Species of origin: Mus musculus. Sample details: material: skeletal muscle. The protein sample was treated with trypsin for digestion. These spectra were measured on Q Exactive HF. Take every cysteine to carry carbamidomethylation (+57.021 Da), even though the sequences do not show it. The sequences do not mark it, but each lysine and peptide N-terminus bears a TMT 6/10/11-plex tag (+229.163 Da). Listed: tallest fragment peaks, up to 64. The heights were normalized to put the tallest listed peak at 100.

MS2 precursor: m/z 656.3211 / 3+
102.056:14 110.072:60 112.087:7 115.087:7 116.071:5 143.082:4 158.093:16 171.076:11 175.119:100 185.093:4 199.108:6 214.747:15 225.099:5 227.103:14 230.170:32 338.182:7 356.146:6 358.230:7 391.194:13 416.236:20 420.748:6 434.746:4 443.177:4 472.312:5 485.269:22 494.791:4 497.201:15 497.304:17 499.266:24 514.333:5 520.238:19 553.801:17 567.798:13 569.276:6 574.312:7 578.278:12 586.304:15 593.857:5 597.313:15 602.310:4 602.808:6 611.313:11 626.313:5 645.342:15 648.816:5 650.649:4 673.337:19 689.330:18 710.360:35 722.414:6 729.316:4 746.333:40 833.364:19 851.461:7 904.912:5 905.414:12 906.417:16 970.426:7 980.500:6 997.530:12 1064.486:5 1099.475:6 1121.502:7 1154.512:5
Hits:
* QRPQEEHSPEESER 0.99
PTMs: only the fixed ones
Share of listed intensity explained: 59%
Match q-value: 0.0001
Organism: Mus musculus
Explained peaks:
102.056 14 imm. E
110.072 60 imm. H
112.087 7 imm. R-NH3
115.087 7 ?
116.071 5 ?
143.082 4 ?
158.093 16 y1-NH3
171.076 11 ?
175.119 100 y1
185.093 4 int. SP
199.108 6 int. PE-CO
214.747 15 ?
225.099 5 int. HS
227.103 14 int. PE
230.170 32 cleaved tag
338.182 7 ?
356.146 6 int. PEE
358.230 7 b1
391.194 13 y3
416.236 20 ?
420.748 6 ?
434.746 4 b5 2+
443.177 4 int. SPEE
472.312 5 ?
485.269 22 ?
494.791 4 ?
497.201 15 ?
497.304 17 b2-NH3
499.266 24 b6 2+
514.333 5 b2
520.238 19 y4
553.801 17 ?
567.798 13 b7 2+
569.276 6 ?
574.312 7 ?
578.278 12 ?
586.304 15 ?
593.857 5 ?
597.313 15 ?
602.310 4 b8-H2O 2+
602.808 6 b8-H2O 2+ isotope
611.313 11 b8 2+
626.313 5 ?
645.342 15 ?
648.816 5 ?
650.649 4 prec-NH3 3+
673.337 19 ?
689.330 18 ?
710.360 35 ?
722.414 6 b4-NH3
729.316 4 ?
746.333 40 y6
833.364 19 y7
851.461 7 b5-NH3
904.912 5 ?
905.414 12 ?
906.417 16 ?
970.426 7 y8
980.500 6 b6-NH3
997.530 12 b6
1064.486 5 ?
1099.475 6 y9
1121.502 7 ?
1154.512 5 ?